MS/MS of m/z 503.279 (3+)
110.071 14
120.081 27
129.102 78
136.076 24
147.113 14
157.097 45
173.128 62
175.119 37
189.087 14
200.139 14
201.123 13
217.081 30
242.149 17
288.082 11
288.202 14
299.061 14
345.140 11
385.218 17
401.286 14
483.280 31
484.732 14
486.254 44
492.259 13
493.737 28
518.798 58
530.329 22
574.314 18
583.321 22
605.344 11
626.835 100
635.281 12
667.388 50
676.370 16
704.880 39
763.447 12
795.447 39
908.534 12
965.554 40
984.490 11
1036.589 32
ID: VGVSEAGLQHEILR
Estimated probability: 99%
Share of listed intensity explained: 69% | Cleavages seen: 13 of 13 | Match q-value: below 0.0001 | Precursor neutral mass: 1506.815 Da
Fragment ions:
| m/z | ion |
|---|---|
| 110.07 | immonium H |
| 129.10 | a2 |
| 157.10 | b2 |
| 175.12 | y1 |
| 189.09 | int SE-CO |
| 217.08 | int SE |
| 242.15 | int LQ |
| 288.20 | y2 |
| 345.14 | int SEAG |
| 401.29 | y3 |
| 483.28 | y8++ |
| 518.80 | y9++ |
| 530.33 | y4 |
| 574.31 | y10-H2O++ |
| 583.32 | y10++ |
| 626.84 | y11++ |
| 667.39 | y5 |
| 676.37 | y12++ |
| 704.88 | y13++ |
| 795.45 | y6 |
| 908.53 | y7 |
| 965.55 | y8 |
| 1036.59 | y9 |

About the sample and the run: The study covers Homo sapiens and Mus musculus. Protease: trypsin. The peptides were measured on Q Exactive.